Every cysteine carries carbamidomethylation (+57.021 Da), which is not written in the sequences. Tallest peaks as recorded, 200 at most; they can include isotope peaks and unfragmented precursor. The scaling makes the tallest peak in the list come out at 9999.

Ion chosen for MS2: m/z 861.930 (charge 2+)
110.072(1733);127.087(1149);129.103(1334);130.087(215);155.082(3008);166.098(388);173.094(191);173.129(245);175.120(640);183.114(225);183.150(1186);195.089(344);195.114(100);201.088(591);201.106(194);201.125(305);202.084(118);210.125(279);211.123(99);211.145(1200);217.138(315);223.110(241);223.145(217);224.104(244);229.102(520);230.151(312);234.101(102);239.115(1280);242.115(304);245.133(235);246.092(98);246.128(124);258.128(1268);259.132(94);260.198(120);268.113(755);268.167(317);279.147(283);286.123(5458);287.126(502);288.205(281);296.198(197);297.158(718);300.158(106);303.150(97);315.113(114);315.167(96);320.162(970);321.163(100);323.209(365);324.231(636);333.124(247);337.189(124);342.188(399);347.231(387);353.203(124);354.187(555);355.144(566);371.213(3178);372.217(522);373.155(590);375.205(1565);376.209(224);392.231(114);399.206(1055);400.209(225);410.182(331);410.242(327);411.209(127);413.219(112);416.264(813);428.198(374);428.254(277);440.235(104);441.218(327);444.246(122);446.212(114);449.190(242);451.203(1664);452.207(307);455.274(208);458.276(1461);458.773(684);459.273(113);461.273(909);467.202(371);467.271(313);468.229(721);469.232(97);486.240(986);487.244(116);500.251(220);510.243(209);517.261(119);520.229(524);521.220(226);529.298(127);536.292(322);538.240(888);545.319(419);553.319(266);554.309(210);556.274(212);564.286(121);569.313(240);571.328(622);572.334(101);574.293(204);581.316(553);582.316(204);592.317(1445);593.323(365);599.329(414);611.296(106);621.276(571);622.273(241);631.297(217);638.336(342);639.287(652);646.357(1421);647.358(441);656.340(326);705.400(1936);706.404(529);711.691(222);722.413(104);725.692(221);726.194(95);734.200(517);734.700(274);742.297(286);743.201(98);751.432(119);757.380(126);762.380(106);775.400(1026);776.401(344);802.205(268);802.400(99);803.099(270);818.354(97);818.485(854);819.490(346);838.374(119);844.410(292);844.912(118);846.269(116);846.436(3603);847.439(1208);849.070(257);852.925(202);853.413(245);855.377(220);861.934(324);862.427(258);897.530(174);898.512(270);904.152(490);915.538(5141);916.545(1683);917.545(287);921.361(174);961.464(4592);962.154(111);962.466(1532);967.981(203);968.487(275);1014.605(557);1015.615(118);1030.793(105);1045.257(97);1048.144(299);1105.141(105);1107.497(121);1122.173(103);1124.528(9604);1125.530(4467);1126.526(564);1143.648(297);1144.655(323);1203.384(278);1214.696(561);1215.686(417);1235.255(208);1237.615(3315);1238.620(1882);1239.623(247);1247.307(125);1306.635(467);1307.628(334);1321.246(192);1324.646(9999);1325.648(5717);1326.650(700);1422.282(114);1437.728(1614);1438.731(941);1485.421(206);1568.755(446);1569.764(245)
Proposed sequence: GPMISIYDAETEQLR
Confidence in the match: 0.99
Elemental formula: C74H119N19O26S
Calculated mass: 1721.8294 Da
Intensity explained: 58%
Observed mass: 1721.845 Da
Order not shown by the fragments: G1-P2, T11-E12
Annotated peaks: 1324.646: y11, 1124.528: y9, 1325.648: y11 M+1, 286.123: b3, 961.464: y8, 1125.530: y9 M+1, 846.436: y7, 1237.615: y10, 371.213: a4, 155.082: b2, 1238.620: y10 M+1, 1437.728: y12, 962.466: y8 M+1, 646.357: y5, 258.128: a3, 847.439: y7 M+1, 127.087: a2, 399.206: b4, 775.400: y6, 486.240: b5, 1438.731: y12 M+1, 416.264: y3, 268.113: b3-H2O, 468.229: b5-H2O, 1326.650: y11 M+2, 175.120: y1, 571.328: a6, 201.088: internal AE, 1126.526: y9 M+2, 581.316: b6-H2O, 372.217: a4 M+1, 229.102: internal PM, 287.126: b3 M+1, 1306.635: y11-H2O, 647.358: y5 M+1, 599.329: b6, 342.188: internal PMI, 776.401: y6 M+1, 1307.628: y11-H2O M+1, 217.138: internal MI-CO, 201.125: internal IS, 288.205: y2, 1239.623: y10 M+2, 853.413: prec-NH3^2, 173.129: internal IS-CO, 245.133: internal MI, 183.114: internal IS-H2O, 400.209: b4 M+1, 582.316: b6-H2O M+1, 852.925: prec-H2O^2, 201.106: internal PM-CO, 173.094: internal AE-CO, 1107.497: y9-NH3, 487.244: b5 M+1, 572.334: a6 M+1, 469.232: b5-H2O M+1, 259.132: a3 M+1

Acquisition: Sample organism: Homo sapiens. The method of fragmentation was HCD.